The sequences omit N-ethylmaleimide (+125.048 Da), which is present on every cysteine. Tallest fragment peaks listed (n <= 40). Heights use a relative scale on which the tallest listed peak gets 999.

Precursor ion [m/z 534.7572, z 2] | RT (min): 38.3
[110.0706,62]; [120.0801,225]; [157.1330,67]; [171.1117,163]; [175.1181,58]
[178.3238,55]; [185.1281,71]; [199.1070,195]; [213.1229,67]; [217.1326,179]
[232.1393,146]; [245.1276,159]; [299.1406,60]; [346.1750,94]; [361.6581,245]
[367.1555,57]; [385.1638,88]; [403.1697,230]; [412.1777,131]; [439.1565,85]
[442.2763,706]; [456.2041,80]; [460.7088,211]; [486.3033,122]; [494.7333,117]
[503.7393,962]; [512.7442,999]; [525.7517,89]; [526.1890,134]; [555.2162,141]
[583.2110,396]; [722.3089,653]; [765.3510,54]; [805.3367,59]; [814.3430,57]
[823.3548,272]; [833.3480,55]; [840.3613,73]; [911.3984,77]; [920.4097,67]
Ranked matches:
* IAGEGMPITR + an aluminium ion in place of three protons (+23.958 Da) (site open) | 0.25
Fragment assignments: 175.1181 y1; 486.3033 y4; 185.1281 b2; 583.2110 b6; 157.1330 a2; 555.2162 a6; 525.7517 precursor-H2O^2

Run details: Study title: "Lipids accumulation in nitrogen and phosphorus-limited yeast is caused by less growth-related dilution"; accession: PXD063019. Organisms in this study: Yarrowia lipolytica and Rhodotorula toruloides. The sample: strain: IFO0880; material: cells; method: label-free data-dependent acquisition, Orbitrap Fusion Lumos. Digest: trypsin. Method used for fragmentation: HCD.